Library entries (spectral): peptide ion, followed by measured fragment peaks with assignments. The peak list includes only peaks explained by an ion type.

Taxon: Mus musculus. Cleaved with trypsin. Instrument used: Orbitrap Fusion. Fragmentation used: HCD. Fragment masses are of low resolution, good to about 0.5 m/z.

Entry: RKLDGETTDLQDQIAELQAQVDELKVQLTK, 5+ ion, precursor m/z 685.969
129.1 -- 135 "a1 or y1-H2O" | 248.2 -- 106 "y2" | 415.5 -- 103 "y7++" | 508.8 -- 519 "b9++" | 565.5 -- 450 "b10++" | 629.4 -- 256 "b11++" |
750.8 -- 769 "b13++ or y13++" | 807.3 -- 482 "y14++ or b14++" | 862.7 -- 133 "y15-H2O++" | 871.8 -- 355 "y15++" | 907.3 -- 999 "y16++" | 963.9 -- 219 "y17++ or b17++" |
1016.5 -- 125 "b9" | 1073.6 -- 186 "y9" | 1074.6 -- 126 "y9 M+1" | 1172.7 -- 141 "y10" | 1371.8 -- 142 "y12"
Conf.: 99%

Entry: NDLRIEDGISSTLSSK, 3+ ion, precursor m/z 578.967
129.1 -- 106 "y1-H2O" | 147.1 -- 105 "y1" | 230.1 -- 114 "b2" | 234.1 -- 94 "y2" | 321.2 -- 186 "y3" | 434.2 -- 133 "y4" |
535.4 -- 200 "y5" | 622.4 -- 305 "y6" | 623.4 -- 108 "y6 M+1" | 697.1 -- 108 "y13++" | 709.4 -- 999 "y7" | 710.4 -- 382 "y7 M+1" |
753.7 -- 352 "y14++" | 811.1 -- 139 "y15++" | 856.4 -- 109 "b7" | 879.4 -- 94 "y9" | 896.4 -- 174 "b8-NH3" | 913.4 -- 826 "b8" |
914.5 -- 427 "b8 M+1" | 1026.5 -- 110 "b9"
Conf.: 99%